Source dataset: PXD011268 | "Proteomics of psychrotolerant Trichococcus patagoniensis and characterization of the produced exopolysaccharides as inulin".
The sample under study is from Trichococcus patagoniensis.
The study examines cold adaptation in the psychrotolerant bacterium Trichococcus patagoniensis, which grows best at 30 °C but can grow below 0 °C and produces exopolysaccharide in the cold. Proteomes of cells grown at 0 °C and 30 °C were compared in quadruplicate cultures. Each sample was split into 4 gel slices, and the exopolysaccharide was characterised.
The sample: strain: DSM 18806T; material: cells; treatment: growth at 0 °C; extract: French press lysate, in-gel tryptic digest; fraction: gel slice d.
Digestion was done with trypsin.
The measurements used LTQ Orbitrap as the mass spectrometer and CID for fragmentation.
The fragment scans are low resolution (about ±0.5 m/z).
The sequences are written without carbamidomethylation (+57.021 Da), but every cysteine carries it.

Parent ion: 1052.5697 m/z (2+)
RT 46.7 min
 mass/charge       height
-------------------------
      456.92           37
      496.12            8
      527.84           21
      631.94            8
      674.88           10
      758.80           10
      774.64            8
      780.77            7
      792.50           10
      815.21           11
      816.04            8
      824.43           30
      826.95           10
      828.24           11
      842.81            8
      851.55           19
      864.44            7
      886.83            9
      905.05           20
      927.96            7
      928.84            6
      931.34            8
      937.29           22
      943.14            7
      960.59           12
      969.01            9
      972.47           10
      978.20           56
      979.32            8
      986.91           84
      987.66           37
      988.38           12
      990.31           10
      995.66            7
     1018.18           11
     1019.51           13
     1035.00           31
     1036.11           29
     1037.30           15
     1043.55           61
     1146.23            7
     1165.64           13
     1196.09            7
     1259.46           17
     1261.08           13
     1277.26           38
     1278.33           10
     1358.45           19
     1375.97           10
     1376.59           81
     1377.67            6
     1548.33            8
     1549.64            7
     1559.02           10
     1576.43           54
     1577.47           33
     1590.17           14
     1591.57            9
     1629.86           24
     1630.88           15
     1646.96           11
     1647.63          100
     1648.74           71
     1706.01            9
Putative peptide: ELRDNNYMKIVSLAPEVL, almost certain, 99%
Mods: none
Elemental formula: C93H154N24O29S
Calculated monoisotopic mass: 2103.1034 Da
Error: +10.2 ppm
Organism: Trichococcus patagoniensis
Precursor neutral mass: 2103.125 Da
Order not fixed by the main ion series: R3-Y7, M8-I10, S12-L13, P15-E16
Interpreted peaks:
456.92  y4
527.84  y5
931.34  y16++
987.66  y17++
905.05  b7
1277.26  b10
1376.59  b11
1576.43  b13
1647.63  b14
824.43  b14++
937.29  b16++
986.91  b17++
496.12  b4-H2O
1018.18  b8-H2O
1146.23  b9-H2O
1358.45  b11-H2O
1043.55  parent-H2O++
1278.33  b10 isotope
1377.67  b11 isotope
1577.47  b13 isotope
1648.74  b14 isotope